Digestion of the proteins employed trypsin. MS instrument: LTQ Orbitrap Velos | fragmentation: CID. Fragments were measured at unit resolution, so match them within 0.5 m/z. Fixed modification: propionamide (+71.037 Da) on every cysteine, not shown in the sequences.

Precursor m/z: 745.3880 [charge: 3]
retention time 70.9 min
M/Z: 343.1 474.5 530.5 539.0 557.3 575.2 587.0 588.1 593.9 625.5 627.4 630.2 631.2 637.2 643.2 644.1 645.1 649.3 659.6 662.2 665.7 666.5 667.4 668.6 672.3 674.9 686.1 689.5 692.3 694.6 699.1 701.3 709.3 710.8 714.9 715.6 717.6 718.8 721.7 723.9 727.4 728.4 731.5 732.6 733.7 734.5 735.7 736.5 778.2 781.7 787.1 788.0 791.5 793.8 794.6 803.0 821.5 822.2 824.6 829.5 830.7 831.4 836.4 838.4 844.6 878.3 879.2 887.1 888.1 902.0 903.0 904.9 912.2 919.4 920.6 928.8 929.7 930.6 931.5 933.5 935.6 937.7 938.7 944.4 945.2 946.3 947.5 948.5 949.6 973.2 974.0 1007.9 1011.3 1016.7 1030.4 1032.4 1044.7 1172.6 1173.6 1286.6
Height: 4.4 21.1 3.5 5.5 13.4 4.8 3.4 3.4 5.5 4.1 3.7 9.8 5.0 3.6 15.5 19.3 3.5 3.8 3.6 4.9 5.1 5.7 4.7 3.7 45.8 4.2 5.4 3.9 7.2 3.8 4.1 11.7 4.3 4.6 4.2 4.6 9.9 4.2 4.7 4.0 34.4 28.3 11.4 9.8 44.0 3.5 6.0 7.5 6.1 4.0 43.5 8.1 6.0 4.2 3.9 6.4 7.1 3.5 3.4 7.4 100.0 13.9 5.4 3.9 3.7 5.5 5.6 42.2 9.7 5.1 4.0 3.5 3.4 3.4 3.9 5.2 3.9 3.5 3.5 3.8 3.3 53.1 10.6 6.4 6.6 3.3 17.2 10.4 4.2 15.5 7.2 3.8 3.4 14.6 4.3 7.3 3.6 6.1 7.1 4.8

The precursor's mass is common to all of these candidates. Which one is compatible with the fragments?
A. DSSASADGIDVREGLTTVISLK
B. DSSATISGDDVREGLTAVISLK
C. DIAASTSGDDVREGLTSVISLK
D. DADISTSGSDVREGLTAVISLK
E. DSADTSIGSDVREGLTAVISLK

Choose B, DSSATISGDDVREGLTAVISLK.

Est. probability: 0.99
Marked peaks:
557.3  b6-H2O
575.2  b6
630.2  y6
631.2  y6 isotope
643.2  y12 2+ or y19-H2O 3+
662.2  b7
731.5  y7
787.1  y15 2+
830.7  y16 2+
844.6  y8
887.1  y17 2+
937.7  y18 2+
973.2  y19 2+
1016.7  y20 2+